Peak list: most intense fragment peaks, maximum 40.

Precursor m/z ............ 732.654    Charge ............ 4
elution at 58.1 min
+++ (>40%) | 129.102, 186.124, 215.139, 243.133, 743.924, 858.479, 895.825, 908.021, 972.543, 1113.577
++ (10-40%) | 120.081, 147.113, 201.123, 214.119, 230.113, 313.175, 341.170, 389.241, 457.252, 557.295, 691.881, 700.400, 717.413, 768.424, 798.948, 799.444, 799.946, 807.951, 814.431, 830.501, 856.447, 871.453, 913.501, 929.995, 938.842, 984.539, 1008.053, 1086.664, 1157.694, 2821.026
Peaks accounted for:
186.124 → int NV-CO
201.123 → int VT
214.119 → int NV
215.139 → a2
230.113 → int TQ
243.133 → b2
457.252 → b8++
557.295 → b10++
700.400 → b6
743.924 → y13++
798.948 → y14-H2O++
799.444 → y14-NH3++
799.946 → y14-NH3++ isotope
807.951 → y14++
814.431 → b7
830.501 → y7
858.479 → y15++
895.825 → y24+++
908.021 → y16++
913.501 → b8
938.842 → y25+++
972.543 → y17++
984.539 → b9
1008.053 → y18++
1086.664 → y9
1113.577 → b10
1157.694 → y10
Candidates, best first:
1. LESEKLNVAEVTQSEIAQKQKLQ(deam)TVL (confidence 0.50)
2. LESEKLNVAEVTQSEIAQKQ(deam)KLQTVL (confidence 0.45)
The doubt is over which residue is modified.
Protein match: Alpha-parvin (PARVA, Q9NVD7)
Protein's organism: Homo sapiens

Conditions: Origin (species): Homo sapiens. Spectra were acquired by HCD fragmentation.